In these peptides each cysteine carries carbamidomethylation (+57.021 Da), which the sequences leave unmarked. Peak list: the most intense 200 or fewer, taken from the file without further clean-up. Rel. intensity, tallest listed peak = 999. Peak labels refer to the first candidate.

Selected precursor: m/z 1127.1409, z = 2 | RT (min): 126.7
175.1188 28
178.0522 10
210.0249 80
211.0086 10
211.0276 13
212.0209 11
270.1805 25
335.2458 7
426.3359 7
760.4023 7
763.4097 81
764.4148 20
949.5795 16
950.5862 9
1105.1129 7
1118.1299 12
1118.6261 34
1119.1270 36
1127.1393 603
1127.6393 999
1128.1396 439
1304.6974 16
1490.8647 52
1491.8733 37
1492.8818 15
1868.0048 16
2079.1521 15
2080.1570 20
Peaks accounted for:
175.12 y(1)
270.18 b(3)
763.41 y(6)
764.41 y(6)+i
949.58 b(9)
950.59 b(9)+i
1118.13 prec-18^2
1118.63 prec-17^2
1119.13 prec-17^2+i
1127.14 prec^2
1127.64 prec^2+i
1128.14 prec^2+2i
1304.70 y(11)
1490.86 b(14)
1491.87 b(14)+i
1492.88 b(14)+2i
1868.00 y(16)-17
2079.15 b(19)
2080.16 b(19)+i
Proposed sequence: GLVVPVLRDVQKADFAQIER
Conf.: possible
Measured neutral mass: 2252.267 Da

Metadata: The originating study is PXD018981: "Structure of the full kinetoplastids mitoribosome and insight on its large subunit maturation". Organisms in this study: Leishmania tarentolae and Trypanosoma cruzi cruzi. Peptides were produced with trypsin as the protease. Spectra were acquired on Q Exactive.